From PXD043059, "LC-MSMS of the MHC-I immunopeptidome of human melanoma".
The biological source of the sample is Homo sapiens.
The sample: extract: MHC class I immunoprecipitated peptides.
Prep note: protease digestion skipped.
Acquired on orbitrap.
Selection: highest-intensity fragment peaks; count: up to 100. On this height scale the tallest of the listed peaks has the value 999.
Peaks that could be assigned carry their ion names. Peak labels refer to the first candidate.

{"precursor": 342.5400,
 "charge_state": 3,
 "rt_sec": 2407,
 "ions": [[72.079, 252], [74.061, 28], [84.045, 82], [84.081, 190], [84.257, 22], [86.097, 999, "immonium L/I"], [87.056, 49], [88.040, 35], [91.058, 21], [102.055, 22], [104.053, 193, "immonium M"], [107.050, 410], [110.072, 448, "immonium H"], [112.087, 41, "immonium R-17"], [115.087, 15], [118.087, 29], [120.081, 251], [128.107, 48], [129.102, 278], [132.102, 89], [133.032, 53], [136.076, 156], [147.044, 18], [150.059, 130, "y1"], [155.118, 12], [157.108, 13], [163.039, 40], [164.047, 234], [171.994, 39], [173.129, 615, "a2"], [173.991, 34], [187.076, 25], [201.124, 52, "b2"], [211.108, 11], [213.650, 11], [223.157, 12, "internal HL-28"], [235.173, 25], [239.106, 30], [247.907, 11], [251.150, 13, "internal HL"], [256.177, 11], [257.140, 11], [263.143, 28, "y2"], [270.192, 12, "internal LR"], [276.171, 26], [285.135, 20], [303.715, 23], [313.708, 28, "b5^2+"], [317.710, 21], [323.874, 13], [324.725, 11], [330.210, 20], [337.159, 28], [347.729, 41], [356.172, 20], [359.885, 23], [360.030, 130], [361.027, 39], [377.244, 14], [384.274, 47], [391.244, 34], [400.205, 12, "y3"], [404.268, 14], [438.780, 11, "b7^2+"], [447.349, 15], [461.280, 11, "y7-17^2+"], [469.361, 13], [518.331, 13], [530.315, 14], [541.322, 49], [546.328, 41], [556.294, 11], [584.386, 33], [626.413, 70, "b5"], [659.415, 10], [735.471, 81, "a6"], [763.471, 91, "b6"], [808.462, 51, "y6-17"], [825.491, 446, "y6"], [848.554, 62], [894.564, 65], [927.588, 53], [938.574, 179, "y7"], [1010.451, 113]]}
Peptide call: SILRRHLM
Chance of being right: 99%
Also possible: nothing close
Modifications: none
Formula: C44H80N16O10S
Error: +1.7 ppm
Source protein: GPI ethanolamine phosphate transferase 3, catalytic subunit (PIGO, Q8TEQ8)
Residues: 1032-1039
Species: Homo sapiens
Precursor neutral mass: 1024.598 Da
Order not fixed by the main ion series: L3-R5